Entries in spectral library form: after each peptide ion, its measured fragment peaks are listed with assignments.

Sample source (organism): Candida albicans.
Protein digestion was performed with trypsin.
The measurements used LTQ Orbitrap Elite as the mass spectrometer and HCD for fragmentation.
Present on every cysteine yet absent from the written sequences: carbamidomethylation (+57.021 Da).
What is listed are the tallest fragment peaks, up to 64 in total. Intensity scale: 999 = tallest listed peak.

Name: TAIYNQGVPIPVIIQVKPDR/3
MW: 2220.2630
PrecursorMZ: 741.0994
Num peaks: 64
101.072 123 imm. Q
110.072 87
120.082 195
129.103 170
132.082 216
136.076 677 imm. Y
145.098 254 a2
147.114 84
169.134 203
173.093 586 b2
175.121 309 y1
183.150 572
186.088 97
197.130 368
199.181 65
200.140 76
203.119 674
211.145 255
226.083 93
231.114 689
241.156 99
243.110 291
249.161 100
254.151 152 int(GVP)
258.146 178
277.157 62
278.115 162
283.106 75
283.145 78
285.157 135 int(QGV)
286.143 78
286.178 358 b3
298.141 139
300.132 250 int(NQG)
310.214 220 int(VPI)
332.161 72
333.179 111
360.157 556
371.205 71
382.173 62
387.201 228 y3
399.200 88 int(NQGV)
406.176 72 int(YNQ)
411.225 62
446.170 91
446.263 84
463.195 62 int(YNQG)
484.801 115 y8++
495.221 67
515.296 150 y4
517.306 105
523.222 143
582.862 999 y10++
614.368 152 y5
687.931 223 y12++
688.432 235 y12++ isotope
743.398 621
814.435 330
855.510 250 y7
961.504 285
968.595 177 y8
1124.567 127
1164.717 770 y10
1374.856 560 y12
Assignment confidence: very high, 99%

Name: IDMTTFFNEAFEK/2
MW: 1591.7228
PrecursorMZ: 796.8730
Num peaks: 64
101.072 216
102.056 181 imm. E
104.054 494 imm. M
110.072 340
120.082 999 imm. F
129.103 465 y1-H2O
130.087 259 y1-NH3
136.077 536
147.114 400 y1
157.098 181
171.113 145
175.120 196
183.114 225
185.093 238
185.166 620
199.109 172
199.182 855
200.141 327
201.125 396 a2
213.161 374
215.141 232
216.098 147
221.130 137
227.177 788
228.136 183
229.120 644 b2
242.152 177
244.095 227
249.125 156
258.146 224 y2-H2O
261.159 255
276.158 201 y2
315.131 131 int(NEA)
327.205 633
391.161 135 int(FNE)
423.228 196 y3
494.267 215 y4
523.258 204
607.362 202
652.297 143
706.503 128
737.351 160 y6
789.431 135
809.422 279
880.447 140
884.420 271 y7
922.504 409
1008.472 287
1021.603 278
1031.493 264 y8
1032.480 151
1078.600 219
1123.562 200
1124.585 165
1132.542 269 y9
1155.539 283
1179.652 173
1233.585 171 y10
1234.603 176
1276.698 206
1363.736 179
1364.726 293
1365.702 179
1382.666 131
Assignment confidence: very high, 99%

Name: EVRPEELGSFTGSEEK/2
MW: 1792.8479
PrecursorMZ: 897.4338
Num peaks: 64
101.072 105
102.056 97 a1
110.072 205
120.082 279 imm. F
129.103 549 y1-H2O
130.087 202 y1-NH3
136.077 102
147.114 414 y1
175.120 97
201.125 92 a2
227.176 96
240.136 139
258.146 452 y2-H2O
273.136 72
275.174 122
276.157 304 y2
284.105 131
296.127 94
301.131 666
385.221 233 b3
387.189 153 y3-H2O
388.257 91
399.227 127
402.126 73
405.201 73 y3
413.242 163
414.216 393
459.296 145
471.239 119
484.317 81
492.234 120 y4
512.312 269
549.256 218 y5
574.330 81
597.273 92
602.272 105
611.319 98 b5
625.400 96
650.302 148 y6
716.322 80
734.331 103
740.361 131 b6
832.914 208 y15++
853.451 97 b7
879.431 117
880.406 100
888.434 372 p-H2O++
888.933 475 p-NH3++
899.402 147
899.575 999
900.549 79
910.464 86 b8
979.487 72 b9-H2O
997.499 146 b9
1116.579 89 a10
1144.570 137 b10
1245.603 82
1390.684 72
1409.665 112 y13
1490.724 110 a14
1518.712 191 b14
1519.734 158
1647.775 112 b15
1648.744 92
Assignment confidence: very high, 99%

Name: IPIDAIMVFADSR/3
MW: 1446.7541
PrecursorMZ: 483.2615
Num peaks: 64
103.055 48
104.054 240 imm. M
112.088 28 imm. R-NH3
113.072 12
115.088 30
116.072 25
120.082 840 imm. F
129.103 12
130.062 33
136.077 12
147.114 13
158.092 77 y1-NH3
175.120 131 y1
183.150 126 a2
185.130 13 int(AI)
187.072 19 int(DA)
191.119 75 int(FA-CO)
202.120 13
203.068 20 int(DS)
203.122 47
211.145 97 b2
219.115 39 int(FA)
219.150 40 int(VF-CO)
227.116 17
229.119 14 int(ID)
232.142 12
244.143 18 y2-H2O
245.126 91 y2-NH3
247.146 22 int(VF)
262.152 999 y2
272.161 15
298.148 25 y5++
300.157 84 int(IDA)
316.170 15 int(AIM)
324.230 18 b3
326.173 236 int(PID)
334.141 23 int(FAD)
342.143 15
360.153 39 y3-NH3
369.217 39
377.180 173 y3
397.211 355 int(PIDA)
413.241 21 int(IDAI)
431.195 50 y4-NH3
439.257 67 b4
448.218 303 y4
492.285 13 b5-H2O
510.296 416 b5
528.253 23
548.312 22
565.340 17
578.263 25 y5-NH3
595.287 490 y5
595.385 122 a6
613.341 17
623.382 162 b6
641.336 107 int(PIDAIM)
661.396 20
678.426 15
685.335 12
694.356 142 y6
740.404 21
754.421 44 b7
825.395 39 y7
Assignment confidence: very high, 99%